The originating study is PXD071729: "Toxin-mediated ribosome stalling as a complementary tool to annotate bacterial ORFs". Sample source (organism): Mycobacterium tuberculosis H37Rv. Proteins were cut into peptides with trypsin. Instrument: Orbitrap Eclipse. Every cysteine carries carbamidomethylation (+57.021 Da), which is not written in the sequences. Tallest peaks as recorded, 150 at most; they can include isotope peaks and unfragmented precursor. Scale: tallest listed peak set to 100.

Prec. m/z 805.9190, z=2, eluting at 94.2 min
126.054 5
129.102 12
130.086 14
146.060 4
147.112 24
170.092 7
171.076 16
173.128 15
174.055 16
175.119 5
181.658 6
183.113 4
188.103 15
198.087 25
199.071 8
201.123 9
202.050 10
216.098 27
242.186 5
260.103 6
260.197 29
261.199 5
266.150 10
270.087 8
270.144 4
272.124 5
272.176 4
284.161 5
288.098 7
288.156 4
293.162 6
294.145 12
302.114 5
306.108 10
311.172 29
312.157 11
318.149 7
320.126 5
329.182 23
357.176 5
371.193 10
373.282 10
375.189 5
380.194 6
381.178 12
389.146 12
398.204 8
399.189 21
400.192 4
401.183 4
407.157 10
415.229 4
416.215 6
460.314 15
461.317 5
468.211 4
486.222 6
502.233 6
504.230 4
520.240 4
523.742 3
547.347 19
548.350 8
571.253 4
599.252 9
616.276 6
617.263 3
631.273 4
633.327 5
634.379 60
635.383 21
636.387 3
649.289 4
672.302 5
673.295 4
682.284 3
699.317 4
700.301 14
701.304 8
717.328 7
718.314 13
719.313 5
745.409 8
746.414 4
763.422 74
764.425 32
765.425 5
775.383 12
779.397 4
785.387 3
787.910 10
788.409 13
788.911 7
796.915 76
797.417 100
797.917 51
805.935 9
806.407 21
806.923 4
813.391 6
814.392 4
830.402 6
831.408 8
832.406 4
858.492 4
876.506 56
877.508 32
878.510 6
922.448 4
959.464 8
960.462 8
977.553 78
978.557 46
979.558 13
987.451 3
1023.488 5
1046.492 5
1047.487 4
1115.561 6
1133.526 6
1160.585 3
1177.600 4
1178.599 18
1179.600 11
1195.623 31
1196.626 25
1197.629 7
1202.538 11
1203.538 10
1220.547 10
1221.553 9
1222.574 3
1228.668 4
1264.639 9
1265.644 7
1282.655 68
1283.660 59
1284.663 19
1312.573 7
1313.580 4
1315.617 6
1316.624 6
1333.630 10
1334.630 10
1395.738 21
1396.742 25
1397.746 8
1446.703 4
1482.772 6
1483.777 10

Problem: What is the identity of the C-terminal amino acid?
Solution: Lysine, i.e. K.

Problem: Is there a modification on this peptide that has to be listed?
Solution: Yes, as follows: dioxidation on W5.

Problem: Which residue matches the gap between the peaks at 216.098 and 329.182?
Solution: Gap 113.084: leucine or isoleucine (L/I), residue mass 113.084.

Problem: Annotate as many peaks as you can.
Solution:
y1-H2O 129.102
y1-NH3 130.086
y1 147.112
internal-SL-CO 173.128
internal-SL-H2O 183.113
a2 188.103
b2-H2O 198.087
b2-NH3 199.071
internal-SL 201.123
b2 216.098
y2-H2O 242.186
y2 260.197
y2 M+1 261.199
internal-SLS-H2O 270.144
internal-SW[+31.9898]-H2O 288.098
internal-SLS 288.156
internal-W[+31.9898]T-H2O 302.114
internal-SW[+31.9898] 306.108
b3-H2O 311.172
b3-NH3 312.157
internal-W[+31.9898]T 320.126
b3 329.182
y3 373.282
internal-SSSL 375.189
internal-SW[+31.9898]T-H2O 389.146
b4-H2O 398.204
b4-NH3 399.189
b4-NH3 M+1 400.192
internal-SW[+31.9898]T 407.157
b4 416.215
y4 460.314
y4 M+1 461.317
internal-LSW[+31.9898]T 520.240
y5 547.347
y5 M+1 548.350
b5-H2O 616.276
b5-NH3 617.263
y6 634.379
y6 M+1 635.383
y6 M+2 636.387
b6-H2O 717.328
y7-H2O 745.409
y7-H2O M+1 746.414
y7 763.422
y7 M+1 764.425
y7 M+2 765.425
prec-H2O 2+ 796.915
prec-H2O 2+ M+1 797.417
prec-H2O 2+ M+2 797.917
b7-H2O 830.402
y8-H2O 858.492
y8 876.506
y8 M+1 877.508
y8 M+2 878.510
y9 977.553
y9 M+1 978.557
y9 M+2 979.558
y10-NH3 1178.599
y10-NH3 M+1 1179.600
y10 1195.623
y10 M+1 1196.626
y10 M+2 1197.629
b11-H2O 1220.547
b11-H2O M+1 1221.553
y11-H2O 1264.639
y11-H2O M+1 1265.644
y11 1282.655
y11 M+1 1283.660
y11 M+2 1284.663
b12-H2O 1333.630
b12-H2O M+1 1334.630
y12 1395.738
y12 M+1 1396.742
y12 M+2 1397.746
b13-H2O 1446.703
y13 1482.772
y13 M+1 1483.777

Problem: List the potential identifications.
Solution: QSLSW[+31.9898]TLESSSLLK
Estimated confidence: good
Next best: nothing close